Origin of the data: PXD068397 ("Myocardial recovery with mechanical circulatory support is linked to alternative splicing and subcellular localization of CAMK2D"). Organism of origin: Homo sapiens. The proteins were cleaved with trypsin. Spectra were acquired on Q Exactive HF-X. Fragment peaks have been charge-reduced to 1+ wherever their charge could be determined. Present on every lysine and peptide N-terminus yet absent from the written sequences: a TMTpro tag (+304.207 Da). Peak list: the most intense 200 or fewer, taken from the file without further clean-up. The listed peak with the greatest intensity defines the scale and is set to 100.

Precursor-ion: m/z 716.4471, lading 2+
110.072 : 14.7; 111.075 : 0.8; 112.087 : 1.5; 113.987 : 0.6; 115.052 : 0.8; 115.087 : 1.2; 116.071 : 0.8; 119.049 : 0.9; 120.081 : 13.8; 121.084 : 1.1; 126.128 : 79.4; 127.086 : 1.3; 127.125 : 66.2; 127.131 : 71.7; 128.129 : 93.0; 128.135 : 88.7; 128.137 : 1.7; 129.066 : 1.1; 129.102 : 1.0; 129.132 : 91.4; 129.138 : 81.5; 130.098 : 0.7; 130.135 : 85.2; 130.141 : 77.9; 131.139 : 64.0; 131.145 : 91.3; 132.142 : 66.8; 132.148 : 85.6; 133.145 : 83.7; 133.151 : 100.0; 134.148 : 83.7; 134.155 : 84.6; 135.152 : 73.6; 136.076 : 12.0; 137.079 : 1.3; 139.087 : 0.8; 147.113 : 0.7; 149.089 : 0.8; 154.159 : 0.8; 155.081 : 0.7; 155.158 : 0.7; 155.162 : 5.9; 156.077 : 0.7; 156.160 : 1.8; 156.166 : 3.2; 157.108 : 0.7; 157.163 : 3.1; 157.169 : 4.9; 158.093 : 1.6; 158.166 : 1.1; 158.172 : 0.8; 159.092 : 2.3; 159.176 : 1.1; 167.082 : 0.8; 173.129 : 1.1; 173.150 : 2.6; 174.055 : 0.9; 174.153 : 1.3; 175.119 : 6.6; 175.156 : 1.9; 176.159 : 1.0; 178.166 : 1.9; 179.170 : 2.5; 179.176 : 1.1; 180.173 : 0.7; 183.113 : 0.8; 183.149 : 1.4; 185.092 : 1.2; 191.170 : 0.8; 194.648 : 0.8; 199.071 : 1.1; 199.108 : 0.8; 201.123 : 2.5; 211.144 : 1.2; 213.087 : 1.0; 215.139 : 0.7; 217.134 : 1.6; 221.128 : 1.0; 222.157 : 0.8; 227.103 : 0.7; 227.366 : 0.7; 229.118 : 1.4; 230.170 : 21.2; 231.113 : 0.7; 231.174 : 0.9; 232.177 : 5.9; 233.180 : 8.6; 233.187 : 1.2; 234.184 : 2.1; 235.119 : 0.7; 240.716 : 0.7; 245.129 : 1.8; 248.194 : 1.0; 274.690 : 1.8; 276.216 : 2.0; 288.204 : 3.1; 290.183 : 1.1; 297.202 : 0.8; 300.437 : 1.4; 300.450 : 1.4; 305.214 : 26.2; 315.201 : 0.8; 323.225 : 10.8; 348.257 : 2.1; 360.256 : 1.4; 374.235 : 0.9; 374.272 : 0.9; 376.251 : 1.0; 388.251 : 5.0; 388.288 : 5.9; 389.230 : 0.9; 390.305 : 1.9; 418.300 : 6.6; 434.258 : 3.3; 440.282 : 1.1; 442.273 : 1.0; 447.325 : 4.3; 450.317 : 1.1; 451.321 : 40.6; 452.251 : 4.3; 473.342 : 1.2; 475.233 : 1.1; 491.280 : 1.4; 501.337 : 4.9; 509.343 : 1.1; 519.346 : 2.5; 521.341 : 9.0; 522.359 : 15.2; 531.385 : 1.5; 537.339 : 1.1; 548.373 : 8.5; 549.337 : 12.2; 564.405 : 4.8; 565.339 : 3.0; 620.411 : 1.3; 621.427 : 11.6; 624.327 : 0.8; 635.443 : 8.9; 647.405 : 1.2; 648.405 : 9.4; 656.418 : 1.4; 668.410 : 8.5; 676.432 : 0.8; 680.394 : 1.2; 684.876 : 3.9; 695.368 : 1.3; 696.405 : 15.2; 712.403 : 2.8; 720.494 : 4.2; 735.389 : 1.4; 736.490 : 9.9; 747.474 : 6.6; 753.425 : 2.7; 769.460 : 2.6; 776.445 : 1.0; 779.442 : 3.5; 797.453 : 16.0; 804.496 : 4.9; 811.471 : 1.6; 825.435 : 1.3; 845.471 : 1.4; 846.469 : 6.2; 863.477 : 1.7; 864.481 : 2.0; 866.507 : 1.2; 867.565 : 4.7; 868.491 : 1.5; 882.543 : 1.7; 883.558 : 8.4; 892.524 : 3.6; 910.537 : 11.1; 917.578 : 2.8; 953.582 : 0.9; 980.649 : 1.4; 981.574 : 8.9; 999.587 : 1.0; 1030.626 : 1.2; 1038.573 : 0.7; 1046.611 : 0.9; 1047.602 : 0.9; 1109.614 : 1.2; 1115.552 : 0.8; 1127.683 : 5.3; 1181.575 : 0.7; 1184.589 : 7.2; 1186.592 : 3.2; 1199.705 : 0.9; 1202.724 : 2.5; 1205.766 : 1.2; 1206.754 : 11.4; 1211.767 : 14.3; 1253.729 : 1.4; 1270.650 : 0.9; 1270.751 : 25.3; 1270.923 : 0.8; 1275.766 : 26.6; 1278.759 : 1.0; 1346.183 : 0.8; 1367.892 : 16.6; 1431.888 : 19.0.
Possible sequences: {"M(ox)IFVGIK": 0.90}
Modified residues: oxidation on M1 | Monoisotopic mass: 1430.8816 Da | Matched intensity: 76% | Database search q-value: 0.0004 | From protein: Cytochrome c (CYCS, P99999) | Position in protein: 81-87 | Observed mass: 1430.880 Da
Interpreted peaks: imm(F) 120.081, imm(F) 13C 121.084, tag reporter 126.128, tag reporter 127.125, tag reporter 127.131, tag reporter 128.129, tag reporter 128.135, tag reporter 128.137, tag reporter 129.132, tag reporter 129.138, tag reporter 130.135, tag reporter 130.141, tag reporter 131.139, tag reporter 131.145, tag reporter 132.142, tag reporter 132.148, tag reporter 133.145, tag reporter 133.151, tag reporter 134.148, tag reporter 134.155, tag reporter 135.152, intact tag 305.214, y1 451.321, b1 452.251, b2-CH4SO 501.337, a2 537.339, y2 564.405, b2 565.339, y3 621.427, b3-CH4SO 648.405, b3 712.403, y4 720.494, b4-CH4SO 747.474, b5-CH4SO 804.496, b4 811.471, y5 867.565, b5 868.491, b6-CH4SO 917.578, a6 953.582, y6 980.649, b6 981.574, p 1431.888
Likely interfering peptide: PFFTLAK, 2+, precursor 716.45. Ions: y2 522.359, b2 549.337, y3 635.443, b3 696.405, y4 736.490, b4 797.453, y5 883.558, b5 910.537, y6 1030.626